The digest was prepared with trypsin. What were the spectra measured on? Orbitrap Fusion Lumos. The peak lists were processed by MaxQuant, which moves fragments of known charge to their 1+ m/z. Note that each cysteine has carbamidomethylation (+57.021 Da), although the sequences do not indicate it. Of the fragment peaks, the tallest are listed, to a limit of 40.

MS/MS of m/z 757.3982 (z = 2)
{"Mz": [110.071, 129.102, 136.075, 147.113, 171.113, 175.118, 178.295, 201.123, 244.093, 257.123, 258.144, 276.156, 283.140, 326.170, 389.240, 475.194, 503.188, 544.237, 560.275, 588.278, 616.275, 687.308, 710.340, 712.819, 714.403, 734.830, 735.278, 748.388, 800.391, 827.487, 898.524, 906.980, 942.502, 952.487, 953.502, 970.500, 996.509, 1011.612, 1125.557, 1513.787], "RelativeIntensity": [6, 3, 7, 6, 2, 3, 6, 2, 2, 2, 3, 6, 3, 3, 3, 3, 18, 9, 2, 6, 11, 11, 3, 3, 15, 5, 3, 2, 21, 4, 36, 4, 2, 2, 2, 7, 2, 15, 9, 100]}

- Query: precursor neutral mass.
  1512.782 Da [(m/z − 1.00728) × 2].

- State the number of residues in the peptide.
  The peptide has 13 residues.

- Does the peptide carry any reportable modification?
  No modification to report.

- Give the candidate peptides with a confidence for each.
  YSDHIALPVEIEK (0.99)

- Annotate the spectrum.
  110.071	immonium H
129.102	y1-H2O
136.075	immonium Y
147.113	y1
258.144	y2-H2O
276.156	y2
326.170	internal PVE
389.240	y3
475.194	a4
503.188	b4
588.278	a5
616.275	b5
687.308	b6
714.403	y6
748.388	p-H2O++
800.391	b7
827.487	y7
898.524	y8
996.509	b9
1011.612	y9
1125.557	b10
1513.787	p

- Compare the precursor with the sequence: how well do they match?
  We calculate m/z 757.3985, so the error is -0.4 ppm.

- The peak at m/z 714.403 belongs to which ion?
  The peak at m/z 714.403 is assigned to y6, which represents the last 6 residues (PVEIEK), charge 1+.